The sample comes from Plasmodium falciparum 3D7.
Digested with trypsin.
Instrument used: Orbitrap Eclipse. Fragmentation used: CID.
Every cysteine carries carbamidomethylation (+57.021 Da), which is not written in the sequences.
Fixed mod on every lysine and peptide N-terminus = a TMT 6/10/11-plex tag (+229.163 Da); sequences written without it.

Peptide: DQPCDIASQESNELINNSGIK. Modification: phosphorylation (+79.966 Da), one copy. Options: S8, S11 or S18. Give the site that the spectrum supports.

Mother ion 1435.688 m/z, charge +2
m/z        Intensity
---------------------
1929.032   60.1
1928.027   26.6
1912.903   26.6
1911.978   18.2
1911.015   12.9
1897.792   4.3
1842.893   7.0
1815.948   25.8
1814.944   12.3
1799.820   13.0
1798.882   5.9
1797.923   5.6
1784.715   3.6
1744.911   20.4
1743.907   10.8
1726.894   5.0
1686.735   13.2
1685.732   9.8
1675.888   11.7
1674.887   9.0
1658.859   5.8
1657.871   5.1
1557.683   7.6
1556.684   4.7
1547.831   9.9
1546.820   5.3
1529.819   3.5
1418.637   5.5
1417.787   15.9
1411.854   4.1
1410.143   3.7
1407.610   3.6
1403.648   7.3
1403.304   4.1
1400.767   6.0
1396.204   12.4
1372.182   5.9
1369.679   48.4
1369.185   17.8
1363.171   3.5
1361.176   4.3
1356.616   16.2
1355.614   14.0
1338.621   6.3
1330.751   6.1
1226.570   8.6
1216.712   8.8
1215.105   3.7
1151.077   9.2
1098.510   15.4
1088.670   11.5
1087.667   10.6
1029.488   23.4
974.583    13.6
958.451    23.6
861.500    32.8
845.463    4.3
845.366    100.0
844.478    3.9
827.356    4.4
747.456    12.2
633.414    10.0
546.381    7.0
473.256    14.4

The modification lies on S8, hence DQPCDIAS(+79.97)QESNELINNSGIK. Take y_11 at 1417.787, y_12 at 1546.820 and y_13 at 1674.887: this evidence fits S8 and not S11. The ions y_6 at 861.500, y_7 at 974.583 and y_11 at 1417.787 fit S8 and not S18.

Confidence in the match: 0.99
Annotation: y_3 +GIK at 546.381 | y_4 +S at 633.414 | y_5 +N at 747.456 | y_6 +N at 861.500 | y_7 +I at 974.583 | y_8 +L at 1087.667 | y_9 +E at 1216.712 | y_10 +N at 1330.751 | y_11 +S at 1417.787 | y_12 +E at 1546.820 | y_13 +Q at 1674.887 | b_2 +DQ at 473.256 | b_5 +PCD at 845.366 | b_6 +I at 958.451 | b_7 +A at 1029.488 | y_6-NH3 at 844.478 | y_11-NH3 at 1400.767 | y_13-NH3 at 1657.871 | y_14-H3PO4 at 1743.907 | y_15-H3PO4 at 1814.944 | y_16-H3PO4 at 1928.027 | b_5-H2O at 827.356 | b_8-H3PO4 at 1098.510 | b_9-H3PO4 at 1226.570 | b_10-H3PO4 at 1355.614 | b_12-H3PO4 at 1556.684 | b_13-H3PO4 at 1685.732 | y_8 13C at 1088.670 | b_10-H3PO4 13C at 1356.616 | y_12 13C at 1547.831 | b_12-H3PO4 13C at 1557.683 | y_13 13C at 1675.888 | b_13-H3PO4 13C at 1686.735 | y_14-H3PO4 13C at 1744.911 | y_15-H3PO4 13C at 1815.948 | y_16-H3PO4 13C at 1929.032